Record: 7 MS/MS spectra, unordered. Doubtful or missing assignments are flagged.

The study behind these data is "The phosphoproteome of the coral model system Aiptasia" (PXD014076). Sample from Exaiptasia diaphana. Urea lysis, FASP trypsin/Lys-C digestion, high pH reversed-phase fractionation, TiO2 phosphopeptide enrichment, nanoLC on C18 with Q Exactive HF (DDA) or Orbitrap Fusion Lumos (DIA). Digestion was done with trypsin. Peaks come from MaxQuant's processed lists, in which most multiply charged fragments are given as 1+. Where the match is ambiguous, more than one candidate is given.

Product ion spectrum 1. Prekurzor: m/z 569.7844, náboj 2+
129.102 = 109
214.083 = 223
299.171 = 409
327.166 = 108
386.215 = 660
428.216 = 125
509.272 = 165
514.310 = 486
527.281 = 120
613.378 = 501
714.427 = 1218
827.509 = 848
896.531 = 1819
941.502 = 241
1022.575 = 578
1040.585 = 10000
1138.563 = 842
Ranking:
1. SGS(ph)ITVKPNR (fair, 70%)
2. S(ph)GSITVKPNR (speculative, 30%)
Too few site-determining ions to place the modification firmly.
Precursor neutral mass: 1137.554 Da
Peak annotations for the first candidate: 386.215 is y_3, 514.310 is y_4, 613.378 is y_5, 714.427 is y_6, 827.509 is y_7, 896.531 is y_8-H3PO4, 214.083 is b_3-H3PO4, 327.166 is b_4-H3PO4, 428.216 is b_5-H3PO4, 527.281 is b_6-H3PO4, 1138.563 is p

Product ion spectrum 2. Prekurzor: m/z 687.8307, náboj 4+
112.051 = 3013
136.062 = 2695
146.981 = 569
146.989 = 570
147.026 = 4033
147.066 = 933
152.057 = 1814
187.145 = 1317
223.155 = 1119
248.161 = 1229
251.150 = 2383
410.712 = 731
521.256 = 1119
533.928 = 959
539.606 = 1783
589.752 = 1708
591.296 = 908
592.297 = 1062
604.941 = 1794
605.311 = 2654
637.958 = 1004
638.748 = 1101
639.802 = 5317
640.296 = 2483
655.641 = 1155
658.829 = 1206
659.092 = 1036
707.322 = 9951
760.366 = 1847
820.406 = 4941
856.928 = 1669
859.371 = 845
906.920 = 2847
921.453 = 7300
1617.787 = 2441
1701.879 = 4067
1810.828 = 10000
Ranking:
1. ISHVSVIHKS(ph)PANS(ph)PLTIDAGSETK (speculative, 25%)
2. IS(ph)HVSVIHKSPANS(ph)PLTIDAGSETK (speculative, 15%)
3. IS(ph)HVSVIHKS(ph)PANSPLTIDAGSETK (speculative, 15%)
4. ISHVS(ph)VIHKSPANS(ph)PLTIDAGSETK (speculative, 15%)
Too few site-determining ions to place the modification firmly.
Precursor neutral mass: 2747.294 Da
Peak annotations for the first candidate: 248.161 is y_2, 521.256 is y_5, 592.297 is y_6, 707.322 is y_7, 820.406 is y_8, 921.453 is y_9, 1810.828 is b_16-NH3, 223.155 is int IH-CO, 251.150 is int IH

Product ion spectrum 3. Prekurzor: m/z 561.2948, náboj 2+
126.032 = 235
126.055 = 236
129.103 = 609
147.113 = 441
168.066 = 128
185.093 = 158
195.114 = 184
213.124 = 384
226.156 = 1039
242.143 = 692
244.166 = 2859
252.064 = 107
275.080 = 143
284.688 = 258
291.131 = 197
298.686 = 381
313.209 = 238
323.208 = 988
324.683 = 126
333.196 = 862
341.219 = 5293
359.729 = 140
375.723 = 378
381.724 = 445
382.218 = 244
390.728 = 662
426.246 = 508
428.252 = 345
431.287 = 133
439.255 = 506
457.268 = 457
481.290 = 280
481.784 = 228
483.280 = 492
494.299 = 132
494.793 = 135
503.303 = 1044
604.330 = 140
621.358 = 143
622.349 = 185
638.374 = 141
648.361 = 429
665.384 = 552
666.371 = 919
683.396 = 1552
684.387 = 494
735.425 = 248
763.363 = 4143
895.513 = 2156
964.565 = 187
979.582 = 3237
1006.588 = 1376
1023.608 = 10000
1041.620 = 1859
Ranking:
1. RRTS(ph)LSPPK (good, 85%)
2. RRT(ph)SLSPPK (speculative, 15%)
Too few site-determining ions to place the modification firmly.
Share of listed intensity explained: 41% | Precursor neutral mass: 1120.575 Da
Peak annotations for the first candidate: 147.113 is y_1, 244.166 is y_2, 341.219 is y_3, 428.252 is y_4, 313.209 is b_2, 291.131 is b_4++, 129.103 is y_1-H2O, 226.156 is y_2-H2O, 323.208 is y_3-H2O, 483.280 is b_4-H3PO4, 242.143 is b_4-H3PO4++, 298.686 is b_5-H3PO4++, 683.396 is b_6-H3PO4, 763.363 is b_6-H2O, 390.728 is b_7-H3PO4++, 439.255 is b_8-H3PO4++

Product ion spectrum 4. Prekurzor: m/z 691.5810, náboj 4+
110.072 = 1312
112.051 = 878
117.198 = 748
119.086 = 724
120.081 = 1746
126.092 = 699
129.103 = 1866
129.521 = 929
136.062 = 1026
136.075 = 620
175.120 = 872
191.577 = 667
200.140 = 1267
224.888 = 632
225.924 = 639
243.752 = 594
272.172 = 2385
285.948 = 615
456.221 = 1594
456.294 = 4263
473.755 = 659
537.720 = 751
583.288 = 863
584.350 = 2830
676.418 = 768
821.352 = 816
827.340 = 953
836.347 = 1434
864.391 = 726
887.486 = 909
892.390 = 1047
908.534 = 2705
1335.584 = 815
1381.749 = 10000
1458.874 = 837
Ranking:
1. ERTS(ph)PLGAPGSTFGHS(ph)LPNLQAIPR (tentative, 45%)
2. ERTS(ph)PLGAPGS(ph)TFGHSLPNLQAIPR (speculative, 25%)
3. ERTS(ph)PLGAPGST(ph)FGHSLPNLQAIPR (speculative, 10%)
4. ERT(ph)SPLGAPGSTFGHS(ph)LPNLQAIPR (speculative, 5%)
Too few site-determining ions to place the modification firmly.
Precursor neutral mass: 2762.295 Da
Peak annotations for the first candidate: 175.120 is y_1, 272.172 is y_2, 456.294 is y_4, 584.350 is y_5, 908.534 is y_8, 821.352 is b_7, 892.390 is b_8, 887.486 is y_17-H3PO4++, 456.221 is b_4-H3PO4, 110.072 is immonium H, 120.081 is immonium F

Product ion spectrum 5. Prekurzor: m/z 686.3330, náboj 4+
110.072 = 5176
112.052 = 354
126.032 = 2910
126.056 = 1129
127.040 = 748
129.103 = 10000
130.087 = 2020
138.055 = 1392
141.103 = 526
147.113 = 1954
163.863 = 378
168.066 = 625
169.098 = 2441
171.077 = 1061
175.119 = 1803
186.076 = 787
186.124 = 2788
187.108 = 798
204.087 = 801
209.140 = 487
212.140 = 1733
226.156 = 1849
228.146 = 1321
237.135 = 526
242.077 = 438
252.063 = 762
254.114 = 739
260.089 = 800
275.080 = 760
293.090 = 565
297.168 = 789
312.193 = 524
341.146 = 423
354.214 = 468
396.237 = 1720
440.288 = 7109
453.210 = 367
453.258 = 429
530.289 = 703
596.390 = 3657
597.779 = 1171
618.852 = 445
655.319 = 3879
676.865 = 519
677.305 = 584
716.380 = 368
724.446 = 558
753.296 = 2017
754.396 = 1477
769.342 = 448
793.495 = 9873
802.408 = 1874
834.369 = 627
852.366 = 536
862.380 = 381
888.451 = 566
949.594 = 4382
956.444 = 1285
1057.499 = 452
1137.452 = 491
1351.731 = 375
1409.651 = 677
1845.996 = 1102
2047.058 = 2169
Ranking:
1. RAS(ph)VGSDVSDTHVDEEGKPKQPPVK (firm, 98%)
Share of listed intensity explained: 62% | Precursor neutral mass: 2741.303 Da
Peak annotations: 147.113 is y_1, 440.288 is y_4, 793.495 is y_7, 618.852 is y_11++, 1351.731 is y_12, 228.146 is b_2, 753.296 is b_7, 852.366 is b_8, 129.103 is y_1-H2O, 130.087 is y_1-NH3, 297.168 is b_3-H3PO4, 396.237 is b_4-H3PO4, 453.258 is b_5-H3PO4, 655.319 is b_7-H3PO4, 956.444 is b_10-H3PO4, 1057.499 is b_11-H3PO4, 1137.452 is b_11-H2O, 597.779 is b_12-H3PO4++, 862.380 is b_17-H3PO4++, 169.098 is int VS-H2O, 186.124 is int GK, 187.108 is int VS, 209.140 is int HV-CO, 226.156 is int KP, 237.135 is int HV, 242.077 is int GSD-H2O, 260.089 is int GSD, 354.214 is int PKQ, 453.210 is int DTHV, 110.072 is immonium H

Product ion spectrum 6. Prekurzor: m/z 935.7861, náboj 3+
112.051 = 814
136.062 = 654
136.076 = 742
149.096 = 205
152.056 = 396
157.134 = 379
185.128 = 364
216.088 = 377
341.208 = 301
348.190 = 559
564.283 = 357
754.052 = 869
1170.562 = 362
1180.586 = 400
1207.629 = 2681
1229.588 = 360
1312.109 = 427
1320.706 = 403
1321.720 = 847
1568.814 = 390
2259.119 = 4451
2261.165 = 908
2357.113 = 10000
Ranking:
1. ALYTPPEGGMERGDS(ph)LETVFLTITK (speculative, 20%)
2. ALYTPPEGGMERGDSLETVFLTIT(ph)K (speculative, 10%)
3. ALYTPPEGGMERGDSLETVFLT(ph)ITK (speculative, 10%)
4. ALYTPPEGGMERGDSLET(ph)VFLTITK (speculative, 10%)
Too few site-determining ions to place the modification firmly.
Precursor neutral mass: 2804.336 Da
Peak annotations for the first candidate: 2357.113 is y_21, 1229.588 is y_22++, 185.128 is b_2, 348.190 is b_3, 2259.119 is y_21-H3PO4, 1170.562 is y_21-NH3++, 1180.586 is y_22-H3PO4++, 157.134 is a_2, 136.076 is immonium Y

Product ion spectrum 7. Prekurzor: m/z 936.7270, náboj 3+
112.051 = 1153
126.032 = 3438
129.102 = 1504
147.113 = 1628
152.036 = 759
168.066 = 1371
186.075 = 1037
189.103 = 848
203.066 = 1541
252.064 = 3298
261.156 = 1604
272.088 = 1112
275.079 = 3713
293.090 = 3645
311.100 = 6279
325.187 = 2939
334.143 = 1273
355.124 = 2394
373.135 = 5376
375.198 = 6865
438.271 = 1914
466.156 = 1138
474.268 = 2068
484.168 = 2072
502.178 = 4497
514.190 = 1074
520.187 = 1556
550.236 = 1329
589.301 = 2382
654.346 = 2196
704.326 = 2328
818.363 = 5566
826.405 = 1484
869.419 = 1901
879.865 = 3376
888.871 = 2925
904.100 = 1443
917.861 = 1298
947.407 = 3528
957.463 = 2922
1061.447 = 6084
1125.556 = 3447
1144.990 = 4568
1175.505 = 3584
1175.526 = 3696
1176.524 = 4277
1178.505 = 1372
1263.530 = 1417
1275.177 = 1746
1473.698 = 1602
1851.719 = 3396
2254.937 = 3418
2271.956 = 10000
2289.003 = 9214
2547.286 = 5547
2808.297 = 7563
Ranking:
1. DSSTEPLNITDGDSNSNNENDDVNNK (firm, 99%)
Share of listed intensity explained: 53% | Precursor neutral mass: 2807.159 Da
Peak annotations: 147.113 is y_1, 261.156 is y_2, 375.198 is y_3, 474.268 is y_4, 589.301 is y_5, 704.326 is y_6, 818.363 is y_7, 947.407 is y_8, 1061.447 is y_9, 1175.505 is y_10, 1851.719 is y_17, 2289.003 is y_21, 1144.990 is y_21++, 203.066 is b_2, 520.187 is b_5, 957.463 is b_9, 129.102 is y_1-H2O, 917.861 is y_17-NH3++, 2271.956 is y_21-NH3, 272.088 is b_3-H2O, 373.135 is b_4-H2O, 502.178 is b_5-H2O, 325.187 is int PLN, 438.271 is int PLNI, 654.346 is int PLNITD